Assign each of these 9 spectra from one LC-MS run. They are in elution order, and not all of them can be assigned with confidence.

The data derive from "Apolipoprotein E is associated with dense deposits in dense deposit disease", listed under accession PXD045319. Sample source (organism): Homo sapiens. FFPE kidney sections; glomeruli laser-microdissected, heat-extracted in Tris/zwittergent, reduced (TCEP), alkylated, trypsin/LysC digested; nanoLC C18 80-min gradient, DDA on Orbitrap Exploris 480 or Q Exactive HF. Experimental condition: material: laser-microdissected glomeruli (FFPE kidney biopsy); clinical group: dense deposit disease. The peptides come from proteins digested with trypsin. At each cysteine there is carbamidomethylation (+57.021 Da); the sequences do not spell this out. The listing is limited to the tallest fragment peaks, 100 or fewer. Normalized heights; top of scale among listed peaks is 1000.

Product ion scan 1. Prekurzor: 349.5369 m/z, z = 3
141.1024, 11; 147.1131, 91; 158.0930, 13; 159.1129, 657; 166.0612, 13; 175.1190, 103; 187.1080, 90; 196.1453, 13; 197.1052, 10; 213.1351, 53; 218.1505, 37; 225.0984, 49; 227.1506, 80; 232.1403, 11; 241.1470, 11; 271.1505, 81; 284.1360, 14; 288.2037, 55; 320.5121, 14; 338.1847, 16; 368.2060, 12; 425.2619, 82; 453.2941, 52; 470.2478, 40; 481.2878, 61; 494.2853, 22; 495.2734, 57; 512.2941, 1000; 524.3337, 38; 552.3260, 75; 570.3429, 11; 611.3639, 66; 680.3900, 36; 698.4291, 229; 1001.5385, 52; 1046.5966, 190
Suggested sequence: RSHLAGHLR (90%)
Monoisotopic mass: 1045.5893 Da
Mass error: -0.5 ppm
Backbone bonds with an ion: 4 of 8
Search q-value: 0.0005
Source protein: Zinc finger protein with KRAB and SCAN domains 5 (ZKSCAN5, Q9Y2L8)
Order not shown by the fragments: R1-L4, A5-G6
Peak labels:
158.0930 y1-NH3
175.1190 y1
213.1351 y3(2+)
288.2037 y2
425.2619 y3
494.2853 b4
1046.5966 prec

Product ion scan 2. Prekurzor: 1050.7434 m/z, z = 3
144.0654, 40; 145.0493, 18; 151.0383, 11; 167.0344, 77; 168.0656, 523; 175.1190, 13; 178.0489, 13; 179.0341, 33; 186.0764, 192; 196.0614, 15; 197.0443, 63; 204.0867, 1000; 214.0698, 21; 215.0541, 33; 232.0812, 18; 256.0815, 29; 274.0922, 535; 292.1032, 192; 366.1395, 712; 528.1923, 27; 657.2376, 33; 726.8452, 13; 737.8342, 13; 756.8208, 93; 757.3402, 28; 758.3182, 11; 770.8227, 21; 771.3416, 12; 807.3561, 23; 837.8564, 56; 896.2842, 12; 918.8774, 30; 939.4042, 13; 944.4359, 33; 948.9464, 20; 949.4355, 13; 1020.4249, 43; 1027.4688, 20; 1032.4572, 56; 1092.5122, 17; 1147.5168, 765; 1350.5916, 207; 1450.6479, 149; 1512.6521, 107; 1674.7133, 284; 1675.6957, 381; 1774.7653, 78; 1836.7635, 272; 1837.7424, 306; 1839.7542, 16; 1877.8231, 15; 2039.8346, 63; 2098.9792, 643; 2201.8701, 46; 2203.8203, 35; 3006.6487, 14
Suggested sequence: no confident match

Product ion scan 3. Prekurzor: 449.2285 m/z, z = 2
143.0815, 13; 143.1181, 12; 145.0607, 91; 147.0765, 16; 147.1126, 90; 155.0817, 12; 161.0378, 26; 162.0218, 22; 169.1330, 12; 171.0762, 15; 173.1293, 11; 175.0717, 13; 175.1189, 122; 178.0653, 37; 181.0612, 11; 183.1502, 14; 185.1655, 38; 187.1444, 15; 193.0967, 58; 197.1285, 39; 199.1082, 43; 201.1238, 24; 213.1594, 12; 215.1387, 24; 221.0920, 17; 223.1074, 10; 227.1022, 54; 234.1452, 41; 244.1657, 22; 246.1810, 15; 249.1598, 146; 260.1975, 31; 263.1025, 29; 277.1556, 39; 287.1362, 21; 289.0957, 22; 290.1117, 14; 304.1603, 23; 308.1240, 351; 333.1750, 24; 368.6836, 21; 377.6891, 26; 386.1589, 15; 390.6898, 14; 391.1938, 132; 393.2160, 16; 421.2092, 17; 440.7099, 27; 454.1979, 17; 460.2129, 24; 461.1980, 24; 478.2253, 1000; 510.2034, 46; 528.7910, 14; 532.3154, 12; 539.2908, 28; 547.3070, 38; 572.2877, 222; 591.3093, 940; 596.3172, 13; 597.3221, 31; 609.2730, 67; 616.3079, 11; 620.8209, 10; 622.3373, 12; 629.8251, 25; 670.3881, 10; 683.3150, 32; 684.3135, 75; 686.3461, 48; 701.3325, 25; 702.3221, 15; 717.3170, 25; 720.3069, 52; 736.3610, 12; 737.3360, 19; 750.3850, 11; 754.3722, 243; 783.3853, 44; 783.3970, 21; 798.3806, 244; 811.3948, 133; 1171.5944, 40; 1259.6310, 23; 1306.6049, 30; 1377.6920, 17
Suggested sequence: not identified
A peptide near this m/z would explain some peaks: SGYLSSER (2+, m/z 449.72): b2 145.0607, y1 175.1189, y2 304.1603, b3 308.1240, y3 391.1938, b4 421.2092, y4 478.2253, y5 591.3093, y6 754.3722, y7 811.3948

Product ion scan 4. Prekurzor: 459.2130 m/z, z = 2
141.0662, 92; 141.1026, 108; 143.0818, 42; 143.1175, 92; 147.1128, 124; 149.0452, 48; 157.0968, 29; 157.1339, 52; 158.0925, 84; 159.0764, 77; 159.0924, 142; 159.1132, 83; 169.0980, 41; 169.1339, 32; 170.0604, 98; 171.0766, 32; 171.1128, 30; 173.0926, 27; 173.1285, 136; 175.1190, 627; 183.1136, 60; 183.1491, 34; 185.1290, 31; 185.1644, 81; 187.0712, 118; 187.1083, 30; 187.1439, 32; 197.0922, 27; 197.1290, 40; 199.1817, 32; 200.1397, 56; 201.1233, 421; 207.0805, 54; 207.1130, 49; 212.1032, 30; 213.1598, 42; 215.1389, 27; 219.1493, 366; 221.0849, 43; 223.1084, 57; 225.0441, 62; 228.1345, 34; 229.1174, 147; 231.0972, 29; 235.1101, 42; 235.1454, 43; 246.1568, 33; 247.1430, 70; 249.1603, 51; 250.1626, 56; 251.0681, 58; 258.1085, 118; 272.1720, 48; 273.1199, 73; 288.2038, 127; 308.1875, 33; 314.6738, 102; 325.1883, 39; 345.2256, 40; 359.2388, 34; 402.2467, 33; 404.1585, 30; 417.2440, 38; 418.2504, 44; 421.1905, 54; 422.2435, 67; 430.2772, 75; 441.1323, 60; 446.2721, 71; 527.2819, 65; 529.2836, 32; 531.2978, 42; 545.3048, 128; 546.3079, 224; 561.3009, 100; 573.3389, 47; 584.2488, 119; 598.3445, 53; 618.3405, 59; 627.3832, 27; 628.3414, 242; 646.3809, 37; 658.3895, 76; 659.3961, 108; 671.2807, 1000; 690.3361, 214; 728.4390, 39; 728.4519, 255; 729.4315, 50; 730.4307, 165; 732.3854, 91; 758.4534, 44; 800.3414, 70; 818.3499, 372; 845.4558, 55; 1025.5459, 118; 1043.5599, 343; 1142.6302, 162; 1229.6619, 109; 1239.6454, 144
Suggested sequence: VFSYMDR (85%)
Monoisotopic mass: 916.4113 Da
Mass error: +0.2 ppm
Backbone bonds with an ion: 5 of 6
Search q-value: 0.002
Source protein: Antigen peptide transporter 2 (TAP2, Q03519)
Order not shown by the fragments: M5-D6
Peak labels:
158.0925 y1-NH3
175.1190 y1
219.1493 a2
247.1430 b2
273.1199 y2-NH3
404.1585 y3-NH3
421.1905 y3
584.2488 y4
671.2807 y5
800.3414 y6-H2O
818.3499 y6

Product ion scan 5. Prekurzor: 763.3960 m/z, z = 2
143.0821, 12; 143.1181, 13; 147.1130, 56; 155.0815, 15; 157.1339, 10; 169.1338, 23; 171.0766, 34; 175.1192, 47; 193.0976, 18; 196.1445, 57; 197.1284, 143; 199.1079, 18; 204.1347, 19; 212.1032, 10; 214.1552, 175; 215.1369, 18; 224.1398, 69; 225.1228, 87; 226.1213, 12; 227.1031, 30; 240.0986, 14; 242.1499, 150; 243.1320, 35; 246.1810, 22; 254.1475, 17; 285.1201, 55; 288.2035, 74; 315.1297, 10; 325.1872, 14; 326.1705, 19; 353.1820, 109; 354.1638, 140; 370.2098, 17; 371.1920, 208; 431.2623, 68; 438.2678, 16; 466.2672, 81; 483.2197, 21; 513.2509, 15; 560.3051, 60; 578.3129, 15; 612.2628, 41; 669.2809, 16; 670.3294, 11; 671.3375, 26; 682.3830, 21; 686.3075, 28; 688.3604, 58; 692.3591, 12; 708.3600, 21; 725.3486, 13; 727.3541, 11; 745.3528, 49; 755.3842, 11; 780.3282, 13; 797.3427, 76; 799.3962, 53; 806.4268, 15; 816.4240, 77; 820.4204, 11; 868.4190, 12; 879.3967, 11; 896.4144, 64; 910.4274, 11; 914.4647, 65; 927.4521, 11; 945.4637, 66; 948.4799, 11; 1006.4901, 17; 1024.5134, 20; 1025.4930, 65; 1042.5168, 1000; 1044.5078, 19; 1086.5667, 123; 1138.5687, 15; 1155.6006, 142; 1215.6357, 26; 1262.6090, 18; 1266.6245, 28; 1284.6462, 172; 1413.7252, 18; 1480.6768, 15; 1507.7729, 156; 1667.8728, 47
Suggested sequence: QLELPEQQEGQVK (99%)
Monoisotopic mass: 1524.7784 Da
Mass error: -0.6 ppm
Backbone bonds with an ion: 10 of 12
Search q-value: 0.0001
Source protein: Involucrin (IVL, P07476)
Order not shown by the fragments: Q1-L2, G10-Q11
Peak labels:
147.1130 y1
199.1079 PE-CO internal
214.1552 a2
215.1369 LE-CO internal
224.1398 b2-H2O
225.1228 b2-NH3
227.1031 PE internal
242.1499 b2
243.1320 LE internal
246.1810 y2
315.1297 QEG internal
353.1820 b3-H2O
354.1638 b3-NH3
371.1920 b3
431.2623 y4
466.2672 b4-H2O
483.2197 PEQQ internal
513.2509 y9-NH3(2+)
560.3051 y5
612.2628 PEQQE internal
669.2809 PEQQEG internal
671.3375 y6-NH3
688.3604 y6
692.3591 b6-H2O
799.3962 y7-NH3
816.4240 y7
820.4204 b7-H2O
927.4521 y8-H2O
945.4637 y8
948.4799 b8-H2O
1024.5134 y9-H2O
1025.4930 y9-NH3
1042.5168 y9
1138.5687 y10-NH3
1155.6006 y10
1262.6090 b11-H2O
1266.6245 y11-H2O
1284.6462 y11

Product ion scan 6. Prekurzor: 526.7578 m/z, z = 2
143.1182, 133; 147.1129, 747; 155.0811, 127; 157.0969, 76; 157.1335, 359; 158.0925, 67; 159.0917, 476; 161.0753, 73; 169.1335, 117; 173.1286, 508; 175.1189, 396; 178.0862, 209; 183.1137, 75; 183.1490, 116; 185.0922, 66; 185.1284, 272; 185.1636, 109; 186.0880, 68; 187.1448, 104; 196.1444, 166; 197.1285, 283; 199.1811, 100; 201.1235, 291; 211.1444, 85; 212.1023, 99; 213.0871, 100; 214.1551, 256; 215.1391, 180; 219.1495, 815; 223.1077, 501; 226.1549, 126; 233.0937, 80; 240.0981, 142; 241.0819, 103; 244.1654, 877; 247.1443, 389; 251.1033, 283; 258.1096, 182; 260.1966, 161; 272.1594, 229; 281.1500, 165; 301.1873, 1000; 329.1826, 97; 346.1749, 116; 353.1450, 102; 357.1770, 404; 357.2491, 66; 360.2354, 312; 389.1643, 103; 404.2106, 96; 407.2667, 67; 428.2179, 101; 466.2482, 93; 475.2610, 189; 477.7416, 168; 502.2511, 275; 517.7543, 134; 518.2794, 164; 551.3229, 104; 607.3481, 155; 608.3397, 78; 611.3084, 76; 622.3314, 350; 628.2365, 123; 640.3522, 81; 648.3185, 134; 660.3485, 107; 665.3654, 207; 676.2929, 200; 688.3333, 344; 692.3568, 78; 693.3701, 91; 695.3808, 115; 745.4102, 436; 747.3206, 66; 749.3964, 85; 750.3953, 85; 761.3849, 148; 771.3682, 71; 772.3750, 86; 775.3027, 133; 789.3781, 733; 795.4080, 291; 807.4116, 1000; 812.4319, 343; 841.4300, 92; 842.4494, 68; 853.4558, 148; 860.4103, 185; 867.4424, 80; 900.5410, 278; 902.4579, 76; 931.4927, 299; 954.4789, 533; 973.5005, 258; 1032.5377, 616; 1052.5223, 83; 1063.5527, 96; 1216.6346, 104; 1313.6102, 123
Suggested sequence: QEGMEAFLK (70%)
Peak labels:
147.1129 y1
240.0981 b2-H2O
241.0819 b2-NH3
258.1096 b2
260.1966 y2
407.2667 y3
517.7543 prec-H2O(2+)
607.3481 y5
628.2365 b6-H2O
775.3027 b7-H2O
795.4080 y7
Probably co-isolated: YSIAITWGGHHIPK (3+, m/z 527.28): y2 244.1654, b2 251.1033, y3 357.2491, y7 745.4102, y8 931.4927, y9 1032.5377

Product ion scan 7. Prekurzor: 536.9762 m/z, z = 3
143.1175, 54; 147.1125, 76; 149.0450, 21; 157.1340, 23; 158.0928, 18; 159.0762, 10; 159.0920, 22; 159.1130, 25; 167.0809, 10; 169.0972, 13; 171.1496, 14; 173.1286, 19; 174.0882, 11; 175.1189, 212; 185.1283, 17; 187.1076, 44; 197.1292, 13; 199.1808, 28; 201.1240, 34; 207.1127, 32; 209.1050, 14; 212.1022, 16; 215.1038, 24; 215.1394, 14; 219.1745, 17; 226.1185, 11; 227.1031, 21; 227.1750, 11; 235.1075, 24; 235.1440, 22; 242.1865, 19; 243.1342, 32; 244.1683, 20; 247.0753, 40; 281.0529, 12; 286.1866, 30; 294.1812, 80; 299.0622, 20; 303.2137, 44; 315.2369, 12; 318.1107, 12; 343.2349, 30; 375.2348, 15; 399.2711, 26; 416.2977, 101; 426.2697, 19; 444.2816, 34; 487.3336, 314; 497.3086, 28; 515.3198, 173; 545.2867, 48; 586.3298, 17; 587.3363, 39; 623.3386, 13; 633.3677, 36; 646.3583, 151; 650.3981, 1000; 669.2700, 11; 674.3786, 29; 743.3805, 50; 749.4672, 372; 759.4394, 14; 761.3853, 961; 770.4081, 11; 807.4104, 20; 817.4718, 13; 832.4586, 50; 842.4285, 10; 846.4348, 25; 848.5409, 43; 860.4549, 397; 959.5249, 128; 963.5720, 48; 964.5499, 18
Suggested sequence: no peptide assigned

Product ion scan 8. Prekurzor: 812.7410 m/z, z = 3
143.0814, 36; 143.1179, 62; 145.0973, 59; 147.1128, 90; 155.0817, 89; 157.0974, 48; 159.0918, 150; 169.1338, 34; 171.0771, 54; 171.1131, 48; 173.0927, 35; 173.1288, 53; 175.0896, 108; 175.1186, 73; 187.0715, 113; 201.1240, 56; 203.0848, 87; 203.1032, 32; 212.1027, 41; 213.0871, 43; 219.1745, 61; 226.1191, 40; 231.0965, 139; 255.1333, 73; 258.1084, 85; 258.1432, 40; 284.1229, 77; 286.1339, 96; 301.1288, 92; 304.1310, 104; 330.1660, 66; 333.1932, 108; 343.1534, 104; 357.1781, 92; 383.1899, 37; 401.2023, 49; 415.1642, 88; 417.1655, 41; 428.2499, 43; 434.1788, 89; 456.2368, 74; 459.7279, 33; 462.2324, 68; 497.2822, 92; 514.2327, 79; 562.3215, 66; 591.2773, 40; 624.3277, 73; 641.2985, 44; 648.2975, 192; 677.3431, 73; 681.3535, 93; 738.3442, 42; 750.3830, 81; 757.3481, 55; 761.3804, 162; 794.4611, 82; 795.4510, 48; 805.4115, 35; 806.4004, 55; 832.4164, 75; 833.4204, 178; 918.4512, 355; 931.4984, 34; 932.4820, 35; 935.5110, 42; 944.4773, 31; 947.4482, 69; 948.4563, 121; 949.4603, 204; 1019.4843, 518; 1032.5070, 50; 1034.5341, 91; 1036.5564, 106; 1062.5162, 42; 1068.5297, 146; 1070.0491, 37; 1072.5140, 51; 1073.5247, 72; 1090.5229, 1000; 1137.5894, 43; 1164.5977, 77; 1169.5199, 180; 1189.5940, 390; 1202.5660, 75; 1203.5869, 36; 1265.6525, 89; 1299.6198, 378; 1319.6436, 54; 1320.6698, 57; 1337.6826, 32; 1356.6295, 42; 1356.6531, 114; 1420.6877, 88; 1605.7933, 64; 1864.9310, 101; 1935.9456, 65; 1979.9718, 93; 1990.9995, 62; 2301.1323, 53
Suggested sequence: SLWNAGTSVTCTLNHPSLPPQR (40%)
Peak labels:
159.0918 imm. W
173.1288 a2
175.1186 y1
201.1240 b2
497.2822 y4
794.4611 y7
931.4984 y8
1864.9310 y17
1935.9456 y18

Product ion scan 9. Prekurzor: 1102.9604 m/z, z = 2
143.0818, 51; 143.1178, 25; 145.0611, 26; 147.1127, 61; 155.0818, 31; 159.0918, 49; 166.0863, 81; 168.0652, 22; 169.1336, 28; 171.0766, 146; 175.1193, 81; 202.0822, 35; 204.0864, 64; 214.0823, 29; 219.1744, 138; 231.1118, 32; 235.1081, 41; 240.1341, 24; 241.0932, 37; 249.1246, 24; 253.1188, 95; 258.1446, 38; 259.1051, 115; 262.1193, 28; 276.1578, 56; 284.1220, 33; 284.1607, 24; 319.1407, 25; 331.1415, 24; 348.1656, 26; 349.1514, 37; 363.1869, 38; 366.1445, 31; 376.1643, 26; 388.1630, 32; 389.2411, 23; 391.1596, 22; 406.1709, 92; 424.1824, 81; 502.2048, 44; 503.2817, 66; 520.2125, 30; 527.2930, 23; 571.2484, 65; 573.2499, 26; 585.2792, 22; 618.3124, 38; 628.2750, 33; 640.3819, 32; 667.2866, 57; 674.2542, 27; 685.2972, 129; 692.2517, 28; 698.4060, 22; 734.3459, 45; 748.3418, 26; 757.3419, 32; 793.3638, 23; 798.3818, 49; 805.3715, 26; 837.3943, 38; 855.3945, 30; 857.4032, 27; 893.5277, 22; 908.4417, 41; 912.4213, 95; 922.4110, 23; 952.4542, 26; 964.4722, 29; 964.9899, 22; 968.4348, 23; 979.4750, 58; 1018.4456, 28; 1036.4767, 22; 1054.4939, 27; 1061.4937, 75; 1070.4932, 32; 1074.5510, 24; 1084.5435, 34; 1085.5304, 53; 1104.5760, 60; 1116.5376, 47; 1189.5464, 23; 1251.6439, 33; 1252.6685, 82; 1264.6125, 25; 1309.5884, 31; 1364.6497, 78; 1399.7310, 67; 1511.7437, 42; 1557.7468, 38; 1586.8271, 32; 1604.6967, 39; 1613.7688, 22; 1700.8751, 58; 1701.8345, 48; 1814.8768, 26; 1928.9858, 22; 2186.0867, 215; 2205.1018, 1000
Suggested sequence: no peptide assigned
A peptide near this m/z would explain some peaks: LREQLGPVTQEFWDNLEK (2+, m/z 1101.56): y1 147.1127, y2 276.1578, y3 389.2411, y4 503.2817, b4 527.2930, y5 618.3124, b5 640.3819